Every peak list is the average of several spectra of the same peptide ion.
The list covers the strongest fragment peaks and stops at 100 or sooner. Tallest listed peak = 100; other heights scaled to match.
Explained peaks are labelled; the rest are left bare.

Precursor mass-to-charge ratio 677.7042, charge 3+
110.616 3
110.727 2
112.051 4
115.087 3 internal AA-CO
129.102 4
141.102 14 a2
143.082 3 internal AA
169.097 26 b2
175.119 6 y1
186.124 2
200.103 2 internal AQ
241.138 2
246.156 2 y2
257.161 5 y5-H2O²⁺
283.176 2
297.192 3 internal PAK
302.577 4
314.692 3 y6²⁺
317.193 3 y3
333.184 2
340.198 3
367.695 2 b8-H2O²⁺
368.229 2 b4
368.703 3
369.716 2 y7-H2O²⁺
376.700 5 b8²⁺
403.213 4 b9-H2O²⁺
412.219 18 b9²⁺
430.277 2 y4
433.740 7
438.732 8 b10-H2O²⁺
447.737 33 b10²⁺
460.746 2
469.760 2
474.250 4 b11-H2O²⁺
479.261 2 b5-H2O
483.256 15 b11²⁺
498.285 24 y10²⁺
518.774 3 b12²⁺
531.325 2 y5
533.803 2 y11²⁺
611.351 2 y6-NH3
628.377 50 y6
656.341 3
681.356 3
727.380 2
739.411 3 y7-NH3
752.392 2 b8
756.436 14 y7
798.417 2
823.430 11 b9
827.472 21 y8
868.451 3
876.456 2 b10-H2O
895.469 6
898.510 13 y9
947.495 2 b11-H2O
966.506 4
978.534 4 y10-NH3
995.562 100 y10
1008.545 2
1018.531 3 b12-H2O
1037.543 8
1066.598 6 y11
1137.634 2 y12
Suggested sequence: APAKESAPAAAAPAAQPTLAAR
Reliability: confident
Monoisotopic mass: 2030.0909 Da
Explained intensity: 85%

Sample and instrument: Source organism: Escherichia coli. Fragmentation used: HCD.